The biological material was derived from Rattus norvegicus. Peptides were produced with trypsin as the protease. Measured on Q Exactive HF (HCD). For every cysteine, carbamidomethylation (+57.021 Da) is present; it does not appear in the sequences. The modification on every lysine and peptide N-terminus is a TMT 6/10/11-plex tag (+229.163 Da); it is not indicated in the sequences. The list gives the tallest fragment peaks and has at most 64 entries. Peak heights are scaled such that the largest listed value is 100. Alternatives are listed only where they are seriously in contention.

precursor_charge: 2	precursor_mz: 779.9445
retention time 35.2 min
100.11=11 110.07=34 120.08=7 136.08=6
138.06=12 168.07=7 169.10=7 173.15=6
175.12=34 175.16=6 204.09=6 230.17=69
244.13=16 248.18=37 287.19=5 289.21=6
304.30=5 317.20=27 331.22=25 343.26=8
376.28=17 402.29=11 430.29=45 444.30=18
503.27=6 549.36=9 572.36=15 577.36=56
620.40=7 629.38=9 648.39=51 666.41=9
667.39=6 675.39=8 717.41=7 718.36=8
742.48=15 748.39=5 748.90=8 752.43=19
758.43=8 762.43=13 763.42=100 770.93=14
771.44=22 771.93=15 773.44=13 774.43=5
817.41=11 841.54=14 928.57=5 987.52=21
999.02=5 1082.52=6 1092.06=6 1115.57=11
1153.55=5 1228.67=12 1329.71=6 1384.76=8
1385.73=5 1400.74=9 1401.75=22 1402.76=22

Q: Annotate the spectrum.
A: [(230.17, "cleaved tag"), (175.12, "y1"), (331.22, "b1"), (771.44, "precursor-17^2"), (987.52, "y9"), (444.30, "b2"), (572.36, "b3"), (742.48, "b5"), (841.54, "b6"), (770.93, "precursor-18^2"), (1228.67, "y11"), (1115.57, "y10"), (817.41, "y7"), (629.38, "b4"), (718.36, "y6"), (1384.76, "b11"), (503.27, "y4"), (928.57, "b7")]

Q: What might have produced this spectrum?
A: TLQGIVSQAQER - 0.99

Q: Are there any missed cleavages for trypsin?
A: There are none.

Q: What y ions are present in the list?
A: y1, y4, y6, y7, y9, y10 and y11.

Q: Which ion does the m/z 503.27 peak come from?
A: Peak at m/z 503.27, assigned y4: the last 4 residues (AQER), charge 1+.

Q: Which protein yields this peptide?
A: Rab GTPase-binding effector protein 2 (Rabep2, Q5EBC7), residues 332 to 343.